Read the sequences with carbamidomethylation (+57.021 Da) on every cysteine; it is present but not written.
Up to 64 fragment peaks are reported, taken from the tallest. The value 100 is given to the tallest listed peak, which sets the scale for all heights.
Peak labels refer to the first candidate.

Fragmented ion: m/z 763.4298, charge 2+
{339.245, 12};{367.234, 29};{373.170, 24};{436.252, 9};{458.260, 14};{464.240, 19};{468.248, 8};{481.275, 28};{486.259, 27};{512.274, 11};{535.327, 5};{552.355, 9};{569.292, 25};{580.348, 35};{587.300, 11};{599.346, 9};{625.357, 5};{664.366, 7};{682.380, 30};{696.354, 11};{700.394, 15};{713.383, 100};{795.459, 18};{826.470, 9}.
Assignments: [(713.38, "y7"), (826.47, "y8"), (373.17, "b4"), (486.26, "b5"), (599.35, "b6"), (700.39, "b7"), (696.35, "y7-NH3"), (468.25, "b5-H2O"), (682.38, "b7-H2O"), (795.46, "b8-H2O"), (458.26, "a5"), (367.23, "int PGLV"), (580.35, "int PGLVNV")]
Proposed peptide: GISDIITIPGLVNVD
Posterior probability: 0.90
Formula: C68H116N16O23 | Precursor error: +3.4 ppm | Explained intensity: 70% | Observed mass: 1524.845 Da

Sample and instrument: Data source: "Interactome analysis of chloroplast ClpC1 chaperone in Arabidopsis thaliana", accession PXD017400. Sample: Arabidopsis thaliana. The sample: material: rosette leaf, StrepTactin affinity eluate. Enzymatic digestion was performed using trypsin. The instrument used was Q Exactive.